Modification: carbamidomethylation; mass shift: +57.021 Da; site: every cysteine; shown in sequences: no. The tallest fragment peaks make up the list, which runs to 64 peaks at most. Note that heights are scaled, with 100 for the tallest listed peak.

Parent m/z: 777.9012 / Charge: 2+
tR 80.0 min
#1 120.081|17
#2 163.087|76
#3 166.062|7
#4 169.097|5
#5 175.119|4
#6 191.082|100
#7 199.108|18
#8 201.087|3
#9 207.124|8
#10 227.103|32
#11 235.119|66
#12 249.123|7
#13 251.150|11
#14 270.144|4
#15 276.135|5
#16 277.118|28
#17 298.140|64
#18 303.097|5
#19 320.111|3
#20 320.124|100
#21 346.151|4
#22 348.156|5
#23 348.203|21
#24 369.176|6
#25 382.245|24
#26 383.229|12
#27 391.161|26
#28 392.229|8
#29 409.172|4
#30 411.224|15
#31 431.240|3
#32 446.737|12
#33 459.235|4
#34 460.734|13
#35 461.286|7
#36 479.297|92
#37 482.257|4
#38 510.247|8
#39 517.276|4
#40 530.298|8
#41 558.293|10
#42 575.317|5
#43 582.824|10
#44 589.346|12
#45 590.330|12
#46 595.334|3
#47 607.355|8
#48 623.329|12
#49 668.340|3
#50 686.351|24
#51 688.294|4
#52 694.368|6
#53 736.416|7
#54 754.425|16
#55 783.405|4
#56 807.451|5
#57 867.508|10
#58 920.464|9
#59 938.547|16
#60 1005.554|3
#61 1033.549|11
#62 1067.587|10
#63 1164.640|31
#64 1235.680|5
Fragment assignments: 382.245 = y3, 479.297 = y4, 607.355 = y5, 754.425 = y6, 867.508 = y7, 938.547 = y8, 1067.587 = y9, 1164.640 = y10, 582.824 = y10++, 1235.680 = y11, 191.082 = b1, 320.124 = b2, 391.161 = b3, 688.294 = b6, 461.286 = y4-H2O, 590.330 = y5-NH3, 163.087 = a1, 169.097 = int(AP), 199.108 = int(PE-CO), 201.087 = int(EA), 207.124 = int(PH-CO), 227.103 = int(PE), 235.119 = int(PH), 251.150 = int(HL), 276.135 = int(FQ), 298.140 = int(EAP), 348.203 = int(PHL), 369.176 = int(APEA), 411.224 = int(PEAL), 510.247 = int(FQPH), 558.293 = int(PEALF), 686.351 = int(PEALFQ), 120.081 = imm F
Peptide: [Carbamyl]-FEAPEALFQPHLI (prob. 0.99)
Monoisotopic mass: 1553.7878 Da
Precursor mass error: +0.0 ppm
Share of listed intensity explained: 80%
Bond coverage: 10 of 12
Protein match: Actin-related protein 2 (ACTR2, P61160)
Location: 259-271
Taxon: Homo sapiens
Neutral mass: 1553.788 Da

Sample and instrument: The sample was sourced from Homo sapiens. The sample: clinical group: histologically normal; time: adult; material: CD4+ T cells; extract: basic reversed-phase peptide fractionation; method: basic reversed-phase fractionation, LTQ Orbitrap Elite; fraction: 18. Fragmentation method: HCD.